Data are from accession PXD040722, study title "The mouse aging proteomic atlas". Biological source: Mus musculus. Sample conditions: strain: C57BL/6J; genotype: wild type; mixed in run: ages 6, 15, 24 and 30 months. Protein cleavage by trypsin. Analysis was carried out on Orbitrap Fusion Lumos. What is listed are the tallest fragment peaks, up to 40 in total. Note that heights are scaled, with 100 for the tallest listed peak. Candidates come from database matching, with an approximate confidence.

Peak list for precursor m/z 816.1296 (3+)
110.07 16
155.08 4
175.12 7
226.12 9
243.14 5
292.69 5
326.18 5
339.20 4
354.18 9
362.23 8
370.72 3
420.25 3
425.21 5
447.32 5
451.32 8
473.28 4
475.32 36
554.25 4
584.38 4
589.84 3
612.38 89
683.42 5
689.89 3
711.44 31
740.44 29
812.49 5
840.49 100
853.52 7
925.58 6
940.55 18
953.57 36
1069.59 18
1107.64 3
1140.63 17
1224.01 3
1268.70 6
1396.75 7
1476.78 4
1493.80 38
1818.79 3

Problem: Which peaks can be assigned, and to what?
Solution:
175.12 y1 +R
473.28 y4 +QVA
683.42 y6 +PL
740.44 y7 +G
370.72 y7²⁺
853.52 y8 +L
940.55 y9 +S
1069.59 y10 +E
1140.63 y11 +A
1268.70 y12 +Q
1396.75 y14 +GA
1493.80 y15 +P
362.23 b1 +(tmtpro)-G
475.32 b2 +I
612.38 b3 +H
711.44 b4 +V
840.49 b5 +E
953.57 b6 +I
1107.64 b8 +PG
589.84 b9²⁺ +A
1476.78 y15-NH3
447.32 a2
584.38 a3
812.49 a5
925.58 a6
155.08 internal PG
226.12 internal PGA
339.20 internal PLQ
354.18 internal PGAQ
425.21 internal PGAQA
554.25 internal PGAQAE
110.07 Imm-H

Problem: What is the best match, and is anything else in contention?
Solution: (tmtpro)-GIHVEIPGAQAESLGPLQVAR
Estimated probability: 99%
Also possible: none found

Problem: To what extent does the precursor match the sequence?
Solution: With a calculated m/z of 816.1294, the error comes to +0.2 ppm.

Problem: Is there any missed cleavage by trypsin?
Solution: None were missed.

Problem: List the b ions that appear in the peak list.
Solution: b1, b2, b3, b4, b5, b6, b8 and b9.

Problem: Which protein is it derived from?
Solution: Electron transfer flavoprotein subunit beta (Etfb, Q9DCW4), residues 86 to 106; it is shared, with other genes numbering 1.